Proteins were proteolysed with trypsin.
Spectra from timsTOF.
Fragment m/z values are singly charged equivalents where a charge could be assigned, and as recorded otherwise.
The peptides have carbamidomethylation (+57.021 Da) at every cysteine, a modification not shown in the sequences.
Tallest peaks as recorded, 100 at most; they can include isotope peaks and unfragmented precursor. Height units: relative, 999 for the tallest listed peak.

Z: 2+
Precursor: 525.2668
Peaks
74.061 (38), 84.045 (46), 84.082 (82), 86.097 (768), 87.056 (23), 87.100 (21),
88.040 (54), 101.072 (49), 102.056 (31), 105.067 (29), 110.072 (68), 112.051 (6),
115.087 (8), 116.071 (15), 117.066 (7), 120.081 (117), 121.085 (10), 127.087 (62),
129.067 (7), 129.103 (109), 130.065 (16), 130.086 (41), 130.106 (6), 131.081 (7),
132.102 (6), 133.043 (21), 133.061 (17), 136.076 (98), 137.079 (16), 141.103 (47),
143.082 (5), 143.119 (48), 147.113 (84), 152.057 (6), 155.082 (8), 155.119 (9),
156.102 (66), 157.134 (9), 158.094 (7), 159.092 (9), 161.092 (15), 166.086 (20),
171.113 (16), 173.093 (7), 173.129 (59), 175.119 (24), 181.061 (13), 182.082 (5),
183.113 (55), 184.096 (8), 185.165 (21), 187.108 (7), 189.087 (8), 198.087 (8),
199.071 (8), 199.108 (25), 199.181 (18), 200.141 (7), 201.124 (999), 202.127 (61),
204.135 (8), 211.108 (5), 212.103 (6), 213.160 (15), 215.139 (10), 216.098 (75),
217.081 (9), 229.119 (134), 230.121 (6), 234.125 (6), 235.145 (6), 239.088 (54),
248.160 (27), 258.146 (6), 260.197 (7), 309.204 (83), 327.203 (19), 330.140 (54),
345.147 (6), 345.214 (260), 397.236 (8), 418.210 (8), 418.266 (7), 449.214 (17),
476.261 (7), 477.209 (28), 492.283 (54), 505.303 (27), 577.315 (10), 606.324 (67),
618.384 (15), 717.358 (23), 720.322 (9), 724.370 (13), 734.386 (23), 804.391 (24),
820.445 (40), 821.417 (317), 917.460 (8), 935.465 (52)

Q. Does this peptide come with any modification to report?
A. No.

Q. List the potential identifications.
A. DISQNFPTK [firm, 99%]

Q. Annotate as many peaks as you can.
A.
74.061,imm(T)
84.045,imm(Q-NH3)
84.082,imm(K-NH3)
86.097,imm(L/I)
87.056,imm(N)
87.100,imm(L/I) isotope
88.040,a1
101.072,imm(Q)
120.081,imm(F)
121.085,imm(F) isotope
129.103,y1-H2O
130.086,y1-NH3
130.106,y1-H2O isotope
147.113,y1
171.113,internal-PT-CO
198.087,internal-SQ-H2O
199.108,internal-PT
201.124,a2
202.127,a2 isotope
211.108,b2-H2O
216.098,internal-SQ
229.119,b2
230.121,b2 isotope
248.160,y2
327.203,y3-H2O
330.140,internal-SQN
345.214,y3
477.209,internal-SQNF
492.283,y4
606.324,y5
717.358,y6-NH3
734.386,y6
804.391,y7-NH3
821.417,y7

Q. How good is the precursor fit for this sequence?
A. Against the calculated m/z of 525.2667, the error is +0.1 ppm.

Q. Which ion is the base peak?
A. m/z 201.124, ion a2, the first 2 residues (DI), charge 1+, minus CO.